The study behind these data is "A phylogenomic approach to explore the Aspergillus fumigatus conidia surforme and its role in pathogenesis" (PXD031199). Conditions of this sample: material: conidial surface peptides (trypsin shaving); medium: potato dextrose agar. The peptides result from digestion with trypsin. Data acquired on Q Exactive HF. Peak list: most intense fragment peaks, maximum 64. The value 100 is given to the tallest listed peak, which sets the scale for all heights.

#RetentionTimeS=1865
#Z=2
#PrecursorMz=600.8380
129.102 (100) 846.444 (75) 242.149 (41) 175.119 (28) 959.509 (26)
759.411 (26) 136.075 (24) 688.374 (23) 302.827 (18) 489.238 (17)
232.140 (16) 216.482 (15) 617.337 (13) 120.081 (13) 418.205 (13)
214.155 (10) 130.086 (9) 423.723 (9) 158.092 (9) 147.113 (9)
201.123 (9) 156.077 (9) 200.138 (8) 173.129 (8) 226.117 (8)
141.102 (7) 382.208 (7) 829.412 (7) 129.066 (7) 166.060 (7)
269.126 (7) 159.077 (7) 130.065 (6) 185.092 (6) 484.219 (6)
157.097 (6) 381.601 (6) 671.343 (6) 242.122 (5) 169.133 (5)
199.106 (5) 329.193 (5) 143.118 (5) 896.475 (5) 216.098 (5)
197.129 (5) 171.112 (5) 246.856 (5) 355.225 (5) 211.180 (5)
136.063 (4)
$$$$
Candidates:
1) AGIISAAKAGEGR: 0.99
Molecular formula: C50H89N17O17
Matched intensity: 50%
Cleavages seen: 10 of 12
Measured neutral mass: 1199.661 Da
Order taken from the database: A1-G2, G10-E11
Interpreted peaks: b2 at 129.066; internal GI-CO at 143.118; y1-NH3 at 158.092; internal SA at 159.077; internal GI at 171.112; internal IS-CO at 173.129; y1 at 175.119; internal AK at 200.138; internal IS at 201.123; a3 at 214.155; y2 at 232.140; b3 at 242.149; y4 at 418.205; y9++ at 423.723; y5 at 489.238; y6 at 617.337; y7-NH3 at 671.343; y7 at 688.374; y8 at 759.411; y9-NH3 at 829.412; y9 at 846.444